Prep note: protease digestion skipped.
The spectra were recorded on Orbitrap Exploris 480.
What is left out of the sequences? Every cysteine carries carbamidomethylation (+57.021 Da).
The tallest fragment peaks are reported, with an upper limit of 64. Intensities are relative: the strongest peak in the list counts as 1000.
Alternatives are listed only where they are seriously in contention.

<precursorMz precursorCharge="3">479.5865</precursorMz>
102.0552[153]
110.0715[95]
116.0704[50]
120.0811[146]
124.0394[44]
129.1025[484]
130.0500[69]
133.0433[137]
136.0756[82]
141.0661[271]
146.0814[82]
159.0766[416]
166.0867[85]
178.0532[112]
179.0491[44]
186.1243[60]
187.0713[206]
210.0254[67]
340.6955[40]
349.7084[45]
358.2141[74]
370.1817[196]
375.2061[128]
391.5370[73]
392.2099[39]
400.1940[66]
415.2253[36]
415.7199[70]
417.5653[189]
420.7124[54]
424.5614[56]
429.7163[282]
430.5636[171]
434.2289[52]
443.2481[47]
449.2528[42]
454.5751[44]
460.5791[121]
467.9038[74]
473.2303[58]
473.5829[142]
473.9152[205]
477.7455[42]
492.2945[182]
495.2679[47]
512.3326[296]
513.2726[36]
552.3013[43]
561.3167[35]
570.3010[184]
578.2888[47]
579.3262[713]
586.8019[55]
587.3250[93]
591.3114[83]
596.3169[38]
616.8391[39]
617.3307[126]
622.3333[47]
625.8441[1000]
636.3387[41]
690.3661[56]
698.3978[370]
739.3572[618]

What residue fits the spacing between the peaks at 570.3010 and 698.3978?
It works out to 128.0968, which fits lysine (K) (residue mass 128.0950).

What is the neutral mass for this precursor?
Using (m/z − 1.00728) × 3, the mass is 1435.738 Da.

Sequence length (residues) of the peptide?
Residues: 13.

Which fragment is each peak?
102.0552 [E immonium], 120.0811 [F immonium], 133.0433 [C(cam) immonium], 159.0766 [a2], 166.0867 [y1], 186.1243 [internal GK], 187.0713 [b2], 340.6955 [b7-H2O++], 370.1817 [y6++], 400.1940 [b4], 417.5653 [y11+++], 420.7124 [b8-H2O++], 429.7163 [b8++], 434.2289 [y7++], 460.5791 [y12+++], 473.2303 [b9++], 473.5829 [precursor-H2O+++], 473.9152 [precursor-NH3+++], 492.2945 [y4], 495.2679 [b5-H2O], 561.3167 [y5-H2O], 570.3010 [b6], 578.2888 [b11-NH3++], 579.3262 [y5], 586.8019 [b11++], 616.8391 [y11-H2O++], 617.3307 [y11-NH3++], 625.8441 [y11++], 636.3387 [b12++], 690.3661 [y12++], 698.3978 [b7], 739.3572 [y6]

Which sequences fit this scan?
GEGRLGKCSARVF
Match confidence: 99%